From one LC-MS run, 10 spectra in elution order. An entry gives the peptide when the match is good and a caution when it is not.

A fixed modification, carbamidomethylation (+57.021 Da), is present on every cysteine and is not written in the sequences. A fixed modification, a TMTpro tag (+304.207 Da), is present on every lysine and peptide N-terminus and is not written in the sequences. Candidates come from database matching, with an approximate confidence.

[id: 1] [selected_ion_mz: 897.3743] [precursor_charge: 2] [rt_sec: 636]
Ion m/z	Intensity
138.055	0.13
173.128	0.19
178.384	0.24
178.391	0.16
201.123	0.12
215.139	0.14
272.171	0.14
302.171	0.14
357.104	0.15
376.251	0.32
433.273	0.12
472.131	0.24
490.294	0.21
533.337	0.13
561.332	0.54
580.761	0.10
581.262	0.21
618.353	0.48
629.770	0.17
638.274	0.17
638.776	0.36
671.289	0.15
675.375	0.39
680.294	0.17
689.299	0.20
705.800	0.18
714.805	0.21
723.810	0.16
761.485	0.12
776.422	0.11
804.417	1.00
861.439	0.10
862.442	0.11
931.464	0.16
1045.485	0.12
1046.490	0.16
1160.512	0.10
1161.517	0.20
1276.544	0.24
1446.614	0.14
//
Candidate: AGGAGGEGS[Phospho]DDDTSLT
Confidence: confident, 98%
Competing matches: nothing close
Intensity explained: 51%
Bonds covered: 8 of 15
Protein match: START domain-containing protein 10 (Stard10, Q9JMD3)
Location: 276-291
Precursor neutral mass: 1792.734 Da
Residues the ladder does not order: S9-T16
Interpreted peaks:
int SL-28 173.128
int SL 201.123
y2-18 215.139
y3-18 302.171
b1 376.251
b2 433.273
b3 490.294
a4 533.337
b4 561.332
b5 618.353
b6 675.375
a7 776.422
b7 804.417
b8 861.439
b8+i 862.442
b10-98 1045.485
b11-98 1160.512

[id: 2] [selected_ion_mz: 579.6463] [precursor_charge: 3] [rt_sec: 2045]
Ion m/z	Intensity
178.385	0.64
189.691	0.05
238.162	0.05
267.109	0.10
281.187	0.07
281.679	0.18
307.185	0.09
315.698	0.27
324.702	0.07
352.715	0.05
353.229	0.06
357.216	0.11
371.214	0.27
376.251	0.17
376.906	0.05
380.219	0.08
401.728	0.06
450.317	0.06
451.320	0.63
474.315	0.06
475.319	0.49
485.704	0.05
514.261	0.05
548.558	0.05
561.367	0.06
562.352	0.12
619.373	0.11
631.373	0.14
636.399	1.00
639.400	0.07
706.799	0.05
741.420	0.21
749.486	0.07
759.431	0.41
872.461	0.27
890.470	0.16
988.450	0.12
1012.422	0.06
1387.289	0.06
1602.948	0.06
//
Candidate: AVSS[Phospho]QMIGQK
Confidence: probable, 90%
Competing matches: AVS[Phospho]SQMIGQK (unlikely, 10%)
The doubt is over which residue is modified.
Intensity explained: 54%
Bonds covered: 6 of 9
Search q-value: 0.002
Protein match: Succinate--CoA ligase [ADP-forming] subunit beta, mitochondrial (Sucla2, Q9Z2I9)
Location: 130-139
Precursor neutral mass: 1735.917 Da
Residues the ladder does not order: S4-M6, G8-Q9
Interpreted peaks under the best match:
y2-17^2 281.679
b1 376.251
y1 451.320
b2 475.319
y2-18 561.367
b3 562.352
y3-17 619.373
b4-98 631.373
y3 636.399
y4 749.486
b5-98 759.431
b6-98 890.470
b6 988.450

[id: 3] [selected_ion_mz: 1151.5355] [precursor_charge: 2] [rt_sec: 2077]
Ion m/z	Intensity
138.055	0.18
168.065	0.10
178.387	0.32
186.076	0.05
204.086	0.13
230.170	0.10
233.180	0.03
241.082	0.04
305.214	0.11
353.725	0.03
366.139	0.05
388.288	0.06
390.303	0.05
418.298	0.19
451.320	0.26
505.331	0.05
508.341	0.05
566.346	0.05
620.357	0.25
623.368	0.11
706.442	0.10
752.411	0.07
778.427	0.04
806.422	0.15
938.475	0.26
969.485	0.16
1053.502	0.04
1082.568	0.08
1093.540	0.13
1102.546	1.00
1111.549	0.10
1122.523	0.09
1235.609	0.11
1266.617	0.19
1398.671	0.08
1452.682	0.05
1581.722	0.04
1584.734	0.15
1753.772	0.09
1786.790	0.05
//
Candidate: LSDGEYIS[Phospho]DGEEGDK
Confidence: confident, 99%
Competing matches: nothing close
Intensity explained: 72%
Bonds covered: 12 of 14
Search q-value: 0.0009
Precursor neutral mass: 2301.056 Da
Residues the ladder does not order: G4-E5, G10-E11
Interpreted peaks:
intact tag 305.214
a1 390.303
b1 418.298
y1 451.320
b2 505.331
y2 566.346
b3 620.357
y3 623.368
y4 752.411
a5 778.427
b5 806.422
y6 938.475
b6 969.485
y7 1053.502
b7 1082.568
precursor-98^2 1102.546
y8-98 1122.523
y9-98 1235.609
b9-98 1266.617
y10-98 1398.671
b11-98 1452.682
b12-98 1581.722
y12-98 1584.734
b14-98 1753.772
y14-98 1786.790

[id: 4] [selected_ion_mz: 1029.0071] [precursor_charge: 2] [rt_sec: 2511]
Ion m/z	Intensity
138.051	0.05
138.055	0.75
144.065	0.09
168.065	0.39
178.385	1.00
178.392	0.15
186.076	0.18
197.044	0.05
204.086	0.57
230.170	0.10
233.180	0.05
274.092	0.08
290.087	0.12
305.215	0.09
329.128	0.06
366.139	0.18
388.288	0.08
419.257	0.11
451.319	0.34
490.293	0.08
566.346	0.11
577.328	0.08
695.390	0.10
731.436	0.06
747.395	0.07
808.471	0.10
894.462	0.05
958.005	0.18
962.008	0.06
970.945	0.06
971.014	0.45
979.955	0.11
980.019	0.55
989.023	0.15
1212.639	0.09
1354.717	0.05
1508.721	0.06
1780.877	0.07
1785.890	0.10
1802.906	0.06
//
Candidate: NASTS[Phospho]FQELEDK
Confidence: possible, 50%
Competing matches: NAST[Phospho]SFQELEDK (possible, 40%); NAS[Phospho]TSFQELEDK (unlikely, 5%)
The doubt is over which residue is modified.
Protein match: DnaJ homolog subfamily C member 2 (Dnajc2, P54103)
Location: 45-56
Precursor neutral mass: 2056.000 Da
Interpreted peaks under the best match:
intact tag 305.215
b1 419.257
y1 451.319
b2 490.293
y2 566.346
b3 577.328
y3 695.390
b5-98 747.395
y4 808.471
b6-98 894.462
precursor-98^2 980.019
y7 1212.639
b11-98 1508.721

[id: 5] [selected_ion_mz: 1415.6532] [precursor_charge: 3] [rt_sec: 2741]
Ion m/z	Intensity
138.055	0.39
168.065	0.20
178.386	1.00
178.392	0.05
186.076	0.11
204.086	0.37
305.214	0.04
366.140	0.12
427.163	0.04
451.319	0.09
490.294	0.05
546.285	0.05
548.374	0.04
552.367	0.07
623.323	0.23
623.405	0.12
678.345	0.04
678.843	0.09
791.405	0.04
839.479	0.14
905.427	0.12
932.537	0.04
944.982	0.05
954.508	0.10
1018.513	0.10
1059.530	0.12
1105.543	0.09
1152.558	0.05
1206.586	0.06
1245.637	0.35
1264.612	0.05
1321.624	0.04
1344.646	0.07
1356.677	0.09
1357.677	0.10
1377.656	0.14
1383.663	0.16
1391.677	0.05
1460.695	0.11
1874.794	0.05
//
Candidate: GQNGEDLSTGGAS[Phospho]PSAEGEPMSESLVQPGHDSEATK
Confidence: likely, 65%
Competing matches: GQNGEDLSTGGASPS[Phospho]AEGEPMSESLVQPGHDSEATK (unlikely, 10%); GQNGEDLSTGGASPSAEGEPMSES[Phospho]LVQPGHDSEATK (unlikely, 5%); GQNGEDLSTGGASPSAEGEPMS[Phospho]ESLVQPGHDSEATK (unlikely, 5%)
The doubt is over which residue is modified.
Protein match: Protein HEXIM1 (Hexim1, Q8R409)
Location: 91-126
Precursor neutral mass: 4243.938 Da
Interpreted peaks under the best match:
intact tag 305.214
y1 451.319
b2 490.294
y7^2 546.285
y2 552.367
y9^2 623.323
y3 623.405
y10-18^2 678.345
y10-17^2 678.843
y5 839.479
b6 905.427
y15^2 944.982
y6 954.508
b7 1018.513
b8 1105.543
b9 1206.586
y9 1245.637
y10-17 1356.677
y10-17+i 1357.677
b12 1391.677
b13-98 1460.695

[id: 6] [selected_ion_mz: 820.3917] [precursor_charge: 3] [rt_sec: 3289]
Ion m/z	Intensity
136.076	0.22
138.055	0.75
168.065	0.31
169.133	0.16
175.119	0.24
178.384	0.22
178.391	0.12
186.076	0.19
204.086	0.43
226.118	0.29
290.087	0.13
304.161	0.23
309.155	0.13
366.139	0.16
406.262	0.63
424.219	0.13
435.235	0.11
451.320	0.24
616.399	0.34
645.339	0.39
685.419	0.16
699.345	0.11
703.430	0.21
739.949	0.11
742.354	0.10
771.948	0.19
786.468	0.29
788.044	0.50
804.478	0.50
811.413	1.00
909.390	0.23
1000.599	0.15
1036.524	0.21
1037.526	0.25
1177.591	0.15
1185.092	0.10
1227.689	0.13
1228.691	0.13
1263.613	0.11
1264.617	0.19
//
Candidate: TPISTPVSGT[Phospho]PQPS[Phospho]PMIER
Confidence: likely, 70%
Competing matches: TPISTPVS[Phospho]GTPQPS[Phospho]PMIER (unlikely, 25%)
The doubt is over which residue is modified.
Protein match: BAR/IMD domain-containing adapter protein 2-like 1 (Baiap2l1, Q9DBJ3)
Location: 248-266
Precursor neutral mass: 2458.153 Da
Interpreted peaks under the best match:
y1 175.119
int PQ 226.118
y2 304.161
b1 406.262
b3 616.399
y5 645.339
b4-18 685.419
b4 703.430
b5-18 786.468
b5 804.478
y7-98 811.413
y7 909.390
b7 1000.599
y9-98 1036.524
y9-98+i 1037.526
b10-98 1227.689
b10-98+i 1228.691

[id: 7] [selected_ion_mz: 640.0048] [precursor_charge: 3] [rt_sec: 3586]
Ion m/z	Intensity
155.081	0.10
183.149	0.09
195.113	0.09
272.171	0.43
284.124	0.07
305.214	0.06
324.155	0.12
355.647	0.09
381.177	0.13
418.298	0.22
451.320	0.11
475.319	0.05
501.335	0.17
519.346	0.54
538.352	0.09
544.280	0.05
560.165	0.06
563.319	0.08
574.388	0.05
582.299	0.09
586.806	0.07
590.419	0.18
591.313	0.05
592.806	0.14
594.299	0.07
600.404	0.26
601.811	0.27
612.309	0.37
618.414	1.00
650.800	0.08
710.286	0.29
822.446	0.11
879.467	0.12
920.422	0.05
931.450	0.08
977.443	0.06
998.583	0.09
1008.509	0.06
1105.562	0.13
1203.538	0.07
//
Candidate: ITVPPEGPLPSSS[Phospho]PR
Confidence: probable, 85%
Competing matches: ITVPPEGPLPSS[Phospho]SPR (unlikely, 5%)
The doubt is over which residue is modified.
Intensity explained: 83%
Bonds covered: 8 of 14
Protein match: Tuberin (Tsc2, Q61037)
Location: 1440-1454
Precursor neutral mass: 1916.993 Da
Residues the ladder does not order: P5-E6, P8-L9, P10-S13, P14-R15
Interpreted peaks under the best match:
int GP 155.081
int PP 195.113
y2 272.171
int PEG 284.124
intact tag 305.214
int PPE 324.155
y6^2 355.647
int PPEG 381.177
b1 418.298
b2-18 501.335
b2 519.346
a3 590.419
int PPEGPL 591.313
b3-18 600.404
y12-98^2 601.811
y6-98 612.309
b3 618.414
y12^2 650.800
y6 710.286
y8-98 822.446
y9-98 879.467
y8 920.422
y9 977.443
b7 998.583
y10-98 1008.509
y11-98 1105.562
y11 1203.538

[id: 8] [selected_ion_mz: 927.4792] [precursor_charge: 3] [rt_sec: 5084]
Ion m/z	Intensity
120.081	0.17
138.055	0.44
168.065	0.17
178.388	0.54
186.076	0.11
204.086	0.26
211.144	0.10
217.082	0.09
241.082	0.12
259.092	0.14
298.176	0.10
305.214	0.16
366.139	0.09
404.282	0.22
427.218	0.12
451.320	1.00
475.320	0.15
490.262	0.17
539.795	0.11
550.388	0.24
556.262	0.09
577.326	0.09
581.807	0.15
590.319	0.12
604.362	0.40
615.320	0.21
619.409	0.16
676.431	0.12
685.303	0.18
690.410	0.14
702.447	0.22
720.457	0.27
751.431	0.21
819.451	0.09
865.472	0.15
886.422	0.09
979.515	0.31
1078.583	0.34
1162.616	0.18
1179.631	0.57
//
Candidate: VAEFNNVTPLSEEEVTS[Phospho]VK
Confidence: probable, 95%
Competing matches: nothing close
Intensity explained: 62%
Bonds covered: 10 of 18
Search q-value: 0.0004
Protein match: Microtubule-associated protein 4 (Map4, P27546)
Location: 496-514
Precursor neutral mass: 2779.416 Da
Residues the ladder does not order: P9-S17
Interpreted peaks:
imm(F) 120.081
int PL 211.144
int SE 217.082
int EE-18 241.082
int EE 259.092
int VTP 298.176
intact tag 305.214
b1 404.282
int PLSE 427.218
y1 451.320
b2 475.320
y2 550.388
int PLSEE 556.262
b3 604.362
y3-98 619.409
int PLSEEE 685.303
y4-98 720.457
b4 751.431
b5 865.472
b6 979.515
b7 1078.583
b8 1179.631

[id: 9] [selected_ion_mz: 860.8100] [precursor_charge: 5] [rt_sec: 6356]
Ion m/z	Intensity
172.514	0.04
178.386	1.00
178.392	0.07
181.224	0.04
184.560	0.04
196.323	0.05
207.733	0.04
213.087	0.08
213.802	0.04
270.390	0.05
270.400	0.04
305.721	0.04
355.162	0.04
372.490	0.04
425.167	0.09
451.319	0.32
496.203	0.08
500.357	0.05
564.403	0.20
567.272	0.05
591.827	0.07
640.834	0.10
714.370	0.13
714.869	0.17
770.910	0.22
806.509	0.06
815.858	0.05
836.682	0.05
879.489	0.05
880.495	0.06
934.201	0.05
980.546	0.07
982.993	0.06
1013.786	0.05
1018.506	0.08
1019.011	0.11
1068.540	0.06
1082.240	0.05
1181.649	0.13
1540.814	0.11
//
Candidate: GTSVMVTHYFLPPDDAVQSDDDS[Phospho]GTVPDYNQLK
Confidence: unlikely, 35%
Competing matches: GTSVMVTHYFLPPDDAVQS[Phospho]DDDSGTVPDYNQLK (unlikely, 30%); GTSVMVTHYFLPPDDAVQSDDDSGT[Phospho]VPDYNQLK (unlikely, 15%)
The doubt is over which residue is modified.
Protein match: Host cell factor 1 (Hcfc1, Q61191)
Location: 1830-1862
Precursor neutral mass: 4299.014 Da
Interpreted peaks under the best match:
int PPDD 425.167
y1 451.319
int PPDDA 496.203
y2 564.403
b9^2 640.834
b10^2 714.370
b10^2+i 714.869
b11^2 770.910
y4 806.509
b6 879.489
b6+i 880.495
b7 980.546
b15^2 982.993
b16^2 1018.506
b16^2+i 1019.011
y7 1181.649
b11 1540.814

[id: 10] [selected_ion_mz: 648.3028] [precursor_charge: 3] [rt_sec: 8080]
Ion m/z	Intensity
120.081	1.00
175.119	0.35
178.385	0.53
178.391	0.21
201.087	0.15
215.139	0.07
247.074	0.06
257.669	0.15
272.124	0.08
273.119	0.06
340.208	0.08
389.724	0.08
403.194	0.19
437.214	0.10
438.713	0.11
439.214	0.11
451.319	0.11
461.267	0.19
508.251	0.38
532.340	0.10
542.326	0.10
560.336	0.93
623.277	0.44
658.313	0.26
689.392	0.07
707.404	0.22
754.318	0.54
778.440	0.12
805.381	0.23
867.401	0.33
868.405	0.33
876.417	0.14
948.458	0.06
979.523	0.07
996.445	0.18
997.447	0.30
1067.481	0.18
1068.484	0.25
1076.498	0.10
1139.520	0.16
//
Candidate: SS[Phospho]VFAAEIMDAFDR
Confidence: likely, 70%
Competing matches: S[Phospho]SVFAAEIMDAFDR (unlikely, 30%)
The doubt is over which residue is modified.
Protein match: Bcl-2-related ovarian killer protein (Bok, O35425)
Location: 7-20
Precursor neutral mass: 1941.887 Da
Interpreted peaks under the best match:
imm(F) 120.081
y1 175.119
int AE 201.087
int MD 247.074
int AAE 272.124
y2-17 273.119
y3 437.214
b2-98 461.267
y4 508.251
b3-98 560.336
y5 623.277
b3 658.313
b4-98 707.404
y6 754.318
b5-98 778.440
b4 805.381
y7 867.401
y7+i 868.405
b5 876.417
y8 996.445
y9 1067.481
b7 1076.498

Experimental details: The sample under study is from Mus musculus. Urea lysis, reduction/alkylation, Lys-C/trypsin digestion, TMT16plex (heart, kidney) or TMT11plex (liver) labelling with pooled reference channel, Fe-NTA phosphopeptide enrichment; nanoLC on Orbitrap Eclipse/Lumos, SPS-MS3, FAIMS. Conditions of this sample: strain: Collaborative Cross strains (mixed in multiplex); material: kidney; treatment: fasted 6 hours; extract: Fe-NTA phosphopeptide enrichment; multiplexed samples: male and female mice of 58 Collaborative Cross strains plus pooled reference. For digestion, trypsin was used. The method of fragmentation was HCD.